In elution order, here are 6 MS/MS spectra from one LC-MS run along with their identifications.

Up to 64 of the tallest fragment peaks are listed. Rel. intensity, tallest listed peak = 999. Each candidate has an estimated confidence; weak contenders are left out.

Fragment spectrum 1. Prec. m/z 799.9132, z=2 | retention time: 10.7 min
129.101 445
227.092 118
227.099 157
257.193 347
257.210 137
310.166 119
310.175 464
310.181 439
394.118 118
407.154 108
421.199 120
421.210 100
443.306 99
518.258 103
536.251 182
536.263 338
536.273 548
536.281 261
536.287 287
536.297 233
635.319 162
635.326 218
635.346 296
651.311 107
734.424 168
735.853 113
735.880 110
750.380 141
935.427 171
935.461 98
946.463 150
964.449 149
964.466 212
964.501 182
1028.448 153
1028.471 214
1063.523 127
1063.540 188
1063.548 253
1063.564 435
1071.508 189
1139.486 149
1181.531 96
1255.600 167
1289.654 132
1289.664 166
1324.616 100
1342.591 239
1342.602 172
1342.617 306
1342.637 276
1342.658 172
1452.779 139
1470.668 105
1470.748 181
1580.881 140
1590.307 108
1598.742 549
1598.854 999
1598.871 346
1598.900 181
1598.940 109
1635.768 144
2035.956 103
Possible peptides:
#1 KKSVQYDDVPEYK | 99%
Source protein: CD166 antigen (ALCAM, Q13740)
Protein's organism: Homo sapiens
Precursor neutral mass: 1597.812 Da
Explained peaks: y2 310.175; y4 536.273; y5 635.346; y6 750.380; y8 1028.448; y10 1255.600; y11 1342.617; y12++ 735.853; b2 257.193; b4 443.306; b6 734.424; b8 964.466; b9 1063.540; b11 1289.654; y1-H2O 129.101; y3-H2O 421.210; y4-H2O 518.258; y9-NH3 1139.486; y11-H2O 1324.616; b8-H2O 946.463; internal QYD 407.154

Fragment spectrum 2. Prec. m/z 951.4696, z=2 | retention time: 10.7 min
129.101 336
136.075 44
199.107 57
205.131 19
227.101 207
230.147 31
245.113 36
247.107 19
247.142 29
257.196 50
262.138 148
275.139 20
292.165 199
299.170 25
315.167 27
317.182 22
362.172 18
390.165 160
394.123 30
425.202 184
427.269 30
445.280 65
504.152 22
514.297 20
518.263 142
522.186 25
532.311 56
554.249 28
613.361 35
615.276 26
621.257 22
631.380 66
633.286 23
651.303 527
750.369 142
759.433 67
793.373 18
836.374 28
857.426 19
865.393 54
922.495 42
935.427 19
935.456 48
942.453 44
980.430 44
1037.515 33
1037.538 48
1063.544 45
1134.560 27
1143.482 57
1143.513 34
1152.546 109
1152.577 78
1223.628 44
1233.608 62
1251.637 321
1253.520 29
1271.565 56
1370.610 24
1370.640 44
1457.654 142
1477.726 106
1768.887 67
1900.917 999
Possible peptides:
#1 STKKSVQYDDVPEYKD | 99%
Source protein: CD166 antigen (ALCAM, Q13740)
Protein's organism: Homo sapiens
Precursor neutral mass: 1900.925 Da
Explained peaks: y2 262.138; y3 425.202; y4 554.249; y5 651.303; y6 750.369; y7 865.393; y8 980.430; y9 1143.482; y10 1271.565; y11 1370.610; y12 1457.654; y13++ 793.373; y14++ 857.426; b3 317.182; b4 445.280; b5 532.311; b6 631.380; b7 759.433; b8 922.495; b9 1037.515; b10 1152.546; b11 1251.637; b13 1477.726; b15 1768.887; y2-NH3 245.113; y5-H2O 633.286; y10-H2O 1253.520; b3-H2O 299.170; b4-H2O 427.269; b5-H2O 514.297; b6-H2O 613.361; b10-H2O 1134.560; b11-H2O 1233.608; a11 1223.628; p-H2O++ 942.453; internal KK 257.196; internal YK 292.165; internal SVQ 315.167; internal PEY 390.165; internal YDD 394.123; internal PEYK 518.263; internal QYDD 522.186; Imm-Y 136.075

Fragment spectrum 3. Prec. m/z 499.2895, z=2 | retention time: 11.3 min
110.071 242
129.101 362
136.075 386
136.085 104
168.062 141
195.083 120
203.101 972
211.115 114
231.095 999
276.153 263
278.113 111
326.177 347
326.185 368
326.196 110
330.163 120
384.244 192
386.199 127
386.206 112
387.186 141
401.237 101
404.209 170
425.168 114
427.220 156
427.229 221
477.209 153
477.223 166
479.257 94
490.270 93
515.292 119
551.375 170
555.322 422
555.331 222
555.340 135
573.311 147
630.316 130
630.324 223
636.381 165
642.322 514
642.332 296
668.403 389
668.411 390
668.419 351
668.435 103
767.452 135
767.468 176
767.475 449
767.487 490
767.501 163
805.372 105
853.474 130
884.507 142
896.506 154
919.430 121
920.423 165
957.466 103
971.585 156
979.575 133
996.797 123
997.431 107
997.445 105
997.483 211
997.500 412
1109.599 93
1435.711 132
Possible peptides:
#1 TEVLKTHGL | 95%
Source protein: Large ribosomal subunit protein uL13 (RPL13A, P40429)
Protein's organism: Homo sapiens
Precursor neutral mass: 996.564 Da
Explained peaks: y3 326.185; y4 427.229; y5 555.322; y6 668.411; y7 767.475; y7++ 384.244; y8 896.506; b2 231.095; b3 330.163; y6-NH3++ 326.196; a2 203.101; Imm-H 110.071

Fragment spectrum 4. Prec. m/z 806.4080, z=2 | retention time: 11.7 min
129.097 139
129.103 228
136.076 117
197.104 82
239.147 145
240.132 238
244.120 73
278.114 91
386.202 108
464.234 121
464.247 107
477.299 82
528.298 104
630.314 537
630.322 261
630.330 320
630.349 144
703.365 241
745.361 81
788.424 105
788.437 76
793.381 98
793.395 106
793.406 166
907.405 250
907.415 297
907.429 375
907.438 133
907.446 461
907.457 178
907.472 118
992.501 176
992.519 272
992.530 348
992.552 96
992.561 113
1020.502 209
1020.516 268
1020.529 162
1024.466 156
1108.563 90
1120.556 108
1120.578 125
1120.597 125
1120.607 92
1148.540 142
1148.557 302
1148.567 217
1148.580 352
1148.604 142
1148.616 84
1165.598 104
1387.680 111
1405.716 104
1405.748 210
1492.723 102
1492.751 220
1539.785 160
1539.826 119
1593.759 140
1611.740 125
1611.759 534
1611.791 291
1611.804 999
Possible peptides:
#1 GRTLSDYNIQKEST | 99%
Precursor neutral mass: 1610.801 Da
Explained peaks: y4 464.234; b6 630.322; b7 793.381; b8 907.429; b9 1020.516; b10 1148.567; b12 1405.716; b12++ 703.365; b13 1492.751; b2-NH3 197.104; b12-H2O 1387.680; a9 992.519; a10 1120.578; p 1611.804; Imm-Y 136.076

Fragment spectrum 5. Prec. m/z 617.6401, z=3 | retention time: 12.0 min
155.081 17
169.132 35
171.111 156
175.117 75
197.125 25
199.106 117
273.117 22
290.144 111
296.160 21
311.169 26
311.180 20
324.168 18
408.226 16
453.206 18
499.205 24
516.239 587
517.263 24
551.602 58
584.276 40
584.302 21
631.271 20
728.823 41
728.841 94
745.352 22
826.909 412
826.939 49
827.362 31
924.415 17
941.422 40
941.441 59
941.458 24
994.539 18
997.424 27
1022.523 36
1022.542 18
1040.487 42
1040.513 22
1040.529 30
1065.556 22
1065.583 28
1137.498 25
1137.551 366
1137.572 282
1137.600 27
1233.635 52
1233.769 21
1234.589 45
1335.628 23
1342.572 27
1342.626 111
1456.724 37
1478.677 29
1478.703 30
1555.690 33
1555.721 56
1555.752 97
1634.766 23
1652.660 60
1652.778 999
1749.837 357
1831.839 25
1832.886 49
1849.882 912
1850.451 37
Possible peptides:
#1 TPPVNPSREIEDPEDR | 99%
Source protein: Calnexin (CANX, P27824)
Protein's organism: Homo sapiens
Precursor neutral mass: 1849.898 Da
Explained peaks: y1 175.117; y2 290.144; y4 516.239; y5 631.271; y11 1342.626; y12++ 728.841; y13 1555.721; y14 1652.778; y14++ 826.909; y14+++ 551.602; y15 1749.837; b2 199.106; b3 296.160; b12 1335.628; y2-NH3 273.117; y4-NH3 499.205; y14-H2O 1634.766; a2 171.111; internal PVN 311.169

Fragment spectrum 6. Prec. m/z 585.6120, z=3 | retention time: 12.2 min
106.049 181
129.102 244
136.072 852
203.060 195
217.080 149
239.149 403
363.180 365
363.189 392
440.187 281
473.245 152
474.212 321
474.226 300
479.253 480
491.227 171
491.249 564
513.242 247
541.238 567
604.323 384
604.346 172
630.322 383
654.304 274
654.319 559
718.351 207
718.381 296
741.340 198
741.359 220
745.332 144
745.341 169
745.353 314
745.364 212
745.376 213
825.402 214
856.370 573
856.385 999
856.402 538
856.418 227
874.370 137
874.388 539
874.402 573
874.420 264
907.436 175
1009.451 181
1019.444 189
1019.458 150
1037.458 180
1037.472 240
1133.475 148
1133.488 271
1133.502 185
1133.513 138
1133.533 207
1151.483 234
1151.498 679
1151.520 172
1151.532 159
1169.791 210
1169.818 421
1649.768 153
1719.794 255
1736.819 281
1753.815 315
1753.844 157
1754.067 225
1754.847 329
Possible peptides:
#1 EDGRTLSDYNIQKES | 90%
Precursor neutral mass: 1753.814 Da
Explained peaks: y1 106.049; y3 363.189; y4 491.249; y5 604.323; y6 718.381; b8 874.388; b9 1037.458; b10 1151.498; b14 1649.768; b14++ 825.402; y4-NH3 474.226; y12-H2O++ 718.351; b4-H2O 440.187; b5-H2O 541.238; b6-H2O 654.319; b7-H2O 741.359; b8-H2O 856.385; b9-H2O 1019.444; b10-H2O 1133.488; a2 217.080

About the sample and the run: The sample analysed here came from Homo sapiens. Sample conditions: run type: fraction series; strain: IHW09084; material: HLA-homozygous B lymphoblastoid cells; medium: RPMI with 15% fetal bovine serum and sodium pyruvate; extract: HLA-DQ-bound peptides (SPVL3 antibody affinity eluate); fraction: RP-HPLC fraction 17. Enzyme field: none; sample not digested. Instrument for these spectra: TripleTOF 5600.